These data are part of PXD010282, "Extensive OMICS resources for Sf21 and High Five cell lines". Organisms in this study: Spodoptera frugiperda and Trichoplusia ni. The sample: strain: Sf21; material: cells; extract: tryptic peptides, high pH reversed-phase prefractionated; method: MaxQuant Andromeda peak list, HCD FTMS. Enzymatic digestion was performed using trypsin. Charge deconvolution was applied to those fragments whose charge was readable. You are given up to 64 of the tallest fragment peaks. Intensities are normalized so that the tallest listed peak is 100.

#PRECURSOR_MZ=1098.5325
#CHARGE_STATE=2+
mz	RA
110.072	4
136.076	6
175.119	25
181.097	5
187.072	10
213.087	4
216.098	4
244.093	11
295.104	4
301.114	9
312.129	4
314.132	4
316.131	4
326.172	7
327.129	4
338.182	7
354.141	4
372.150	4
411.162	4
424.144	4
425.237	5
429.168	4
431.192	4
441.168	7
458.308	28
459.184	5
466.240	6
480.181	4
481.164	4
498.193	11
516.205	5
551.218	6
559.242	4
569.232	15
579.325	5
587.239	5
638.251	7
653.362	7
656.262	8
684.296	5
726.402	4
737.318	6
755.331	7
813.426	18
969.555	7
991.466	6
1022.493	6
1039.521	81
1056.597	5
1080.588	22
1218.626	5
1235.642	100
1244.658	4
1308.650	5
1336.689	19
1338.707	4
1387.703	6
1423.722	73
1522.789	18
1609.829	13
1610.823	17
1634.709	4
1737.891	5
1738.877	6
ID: SAGGGEGASVSTPVPESFLQYR
Confidence in the match: 99%
Other candidates: -
Molecular formula: C95H146N26O34
Peak annotations: [(175.119, "y1"), (338.182, "y2"), (466.240, "y3"), (579.325, "y4"), (813.426, "y6"), (1039.521, "y8"), (1235.642, "y10"), (1336.689, "y11"), (1423.722, "y12"), (1522.789, "y13"), (1609.829, "y14"), (1737.891, "y16"), (216.098, "b3"), (459.184, "b6"), (516.205, "b7"), (587.239, "b8"), (1022.493, "y8-NH3"), (1218.626, "y10-NH3"), (312.129, "b5-H2O"), (441.168, "b6-H2O"), (498.193, "b7-H2O"), (569.232, "b8-H2O"), (656.262, "b9-H2O"), (755.331, "b10-H2O"), (431.192, "a6"), (187.072, "internal-GE"), (244.093, "internal-GGE"), (301.114, "internal-GGGE"), (326.172, "internal-VPE"), (136.076, "imm(Y)"), (1610.823, "y14 M+1")]